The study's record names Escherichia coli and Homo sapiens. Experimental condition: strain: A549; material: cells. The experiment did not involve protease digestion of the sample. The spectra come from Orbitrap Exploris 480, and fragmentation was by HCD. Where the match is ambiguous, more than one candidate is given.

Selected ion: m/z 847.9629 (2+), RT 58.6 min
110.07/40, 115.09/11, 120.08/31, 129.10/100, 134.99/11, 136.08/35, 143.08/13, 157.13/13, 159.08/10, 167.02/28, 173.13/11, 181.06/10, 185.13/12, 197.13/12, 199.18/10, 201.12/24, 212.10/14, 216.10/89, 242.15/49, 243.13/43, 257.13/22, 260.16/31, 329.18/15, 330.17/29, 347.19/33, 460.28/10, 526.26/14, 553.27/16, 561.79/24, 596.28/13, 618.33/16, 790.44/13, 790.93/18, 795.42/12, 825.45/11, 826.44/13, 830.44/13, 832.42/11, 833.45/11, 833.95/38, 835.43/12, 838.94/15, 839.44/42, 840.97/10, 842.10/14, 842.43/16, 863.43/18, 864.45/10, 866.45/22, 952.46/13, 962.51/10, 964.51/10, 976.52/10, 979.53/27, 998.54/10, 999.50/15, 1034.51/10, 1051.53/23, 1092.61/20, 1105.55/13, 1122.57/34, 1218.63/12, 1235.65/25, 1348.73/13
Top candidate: AANPNQNKNVALLSQL
Match confidence: secure, 99%
Theoretical neutral mass: 1693.9111 Da
Precursor mass error: +0.1 ppm
Matched intensity: 35%
Bond coverage: 9 of 15
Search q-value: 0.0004
From protein: ELAV-like protein 1 (ELAVL1, Q15717)
Location: 184-199
Stretches of unproven order: P4-Q6, N7-N9, Q15-L16
Peak identities: a2 at 115.09 | b2 at 143.08 | y2-18 at 242.15 | y2-17 at 243.13 | b3 at 257.13 | y2 at 260.16 | y3-18 at 329.18 | y3-17 at 330.17 | y3 at 347.19 | y4 at 460.28 | b11-17^2+ at 553.27 | b11^2+ at 561.79 | b6 at 596.28 | b12^2+ at 618.33 | b9 at 952.46 | b10-17 at 1034.51 | b10 at 1051.53 | b11-17 at 1105.55 | b11 at 1122.57 | b12-17 at 1218.63 | b12 at 1235.65 | b13 at 1348.73